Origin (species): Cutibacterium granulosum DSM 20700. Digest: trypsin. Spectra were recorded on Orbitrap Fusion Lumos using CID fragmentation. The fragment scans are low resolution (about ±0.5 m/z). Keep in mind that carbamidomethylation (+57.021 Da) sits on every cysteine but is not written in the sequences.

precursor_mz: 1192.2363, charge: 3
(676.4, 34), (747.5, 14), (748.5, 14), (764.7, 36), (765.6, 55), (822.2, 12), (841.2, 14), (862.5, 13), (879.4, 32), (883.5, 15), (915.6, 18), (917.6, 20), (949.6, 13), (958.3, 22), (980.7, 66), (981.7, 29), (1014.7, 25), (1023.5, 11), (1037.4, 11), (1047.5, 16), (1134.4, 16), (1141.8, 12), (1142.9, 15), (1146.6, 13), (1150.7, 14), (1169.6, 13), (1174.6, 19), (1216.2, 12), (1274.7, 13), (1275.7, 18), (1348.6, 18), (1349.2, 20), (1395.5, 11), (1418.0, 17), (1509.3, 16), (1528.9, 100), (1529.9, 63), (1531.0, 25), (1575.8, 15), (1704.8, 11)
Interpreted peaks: y(7) at 676.4; y(8) at 747.5; b(8) at 879.4; y(10) at 917.6; b(19)-H2O++ at 1014.7; b(19)++ at 1023.5; y(22)-H2O++ at 1141.8; b(11) at 1146.6; y(22)++ at 1150.7; y(12) at 1174.6; b(12) at 1274.7; y(26)++ or b(25)-H2O++ at 1348.6; y(15) at 1528.9; y(15) isotope at 1529.9; b(15) at 1575.8
Best match: VVDDGYDDPGIQGMLQQTIPAWQEGLAGQTAGSR as its M+1 isotope (0.40) or VVDDGYDDPGIQGMLQQTIPAWQ[Deamidated]EGLAGQTAGSR (0.20) or VVDDGYDDPGIQGMLQ[Deamidated]QTIPAWQEGLAGQTAGSR (0.10)
Precursor neutral mass: 3573.687 Da (M+1 peak)